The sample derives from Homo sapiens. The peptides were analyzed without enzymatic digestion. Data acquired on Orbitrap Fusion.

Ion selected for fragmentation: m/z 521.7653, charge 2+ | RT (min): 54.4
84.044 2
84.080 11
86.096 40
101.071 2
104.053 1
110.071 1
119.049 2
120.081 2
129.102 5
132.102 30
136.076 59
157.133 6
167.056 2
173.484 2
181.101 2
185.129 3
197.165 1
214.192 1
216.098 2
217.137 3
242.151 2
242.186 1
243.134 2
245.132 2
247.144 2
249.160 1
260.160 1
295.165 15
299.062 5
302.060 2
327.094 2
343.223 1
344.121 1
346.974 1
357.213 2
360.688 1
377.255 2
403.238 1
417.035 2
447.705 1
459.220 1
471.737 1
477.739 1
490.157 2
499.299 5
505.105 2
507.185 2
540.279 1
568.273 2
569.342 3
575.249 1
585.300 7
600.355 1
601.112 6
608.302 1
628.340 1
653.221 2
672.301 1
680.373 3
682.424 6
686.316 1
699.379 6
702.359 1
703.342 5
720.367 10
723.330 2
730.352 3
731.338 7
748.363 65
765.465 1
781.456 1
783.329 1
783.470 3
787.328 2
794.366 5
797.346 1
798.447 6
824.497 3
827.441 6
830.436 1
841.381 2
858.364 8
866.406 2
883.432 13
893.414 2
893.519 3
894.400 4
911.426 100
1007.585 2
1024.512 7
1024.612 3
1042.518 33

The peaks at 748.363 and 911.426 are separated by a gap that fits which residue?
The step is 163.063; tyrosine (Y) has residue mass 163.063 and matches it.

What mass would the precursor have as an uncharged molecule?
1041.516 Da [(m/z − 1.00728) × 2].

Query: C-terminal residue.
Leucine or isoleucine, symbol L/I.

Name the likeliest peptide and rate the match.
KLDNGGYYI (99%)

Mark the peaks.
- b8, 911.426
- b7, 748.363
- imm Y, 136.076
- imm L/I, 86.096
- prec, 1042.518
- y1, 132.102
- y2, 295.165
- a8, 883.432
- imm K-NH3, 84.080
- a7, 720.367
- b7-NH3, 731.338
- b6, 585.300
- b8-NH3, 894.400
- b7-H2O, 730.352
- b8-H2O, 893.414
- b6-NH3, 568.273
- b3, 357.213
- b8-NH3^2+, 447.705
- y6, 686.316
- a2, 214.192
- internal DNGG, 344.121
- b2, 242.186
- y7-H2O, 783.329

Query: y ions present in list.
y1, y2 and y6.

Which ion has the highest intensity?
Ion: b8. m/z: 911.426. Corresponds to the first 8 residues (KLDNGGYY), charge 1+.

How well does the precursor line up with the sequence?
m/z (calc) = 521.7638; error = +2.8 ppm.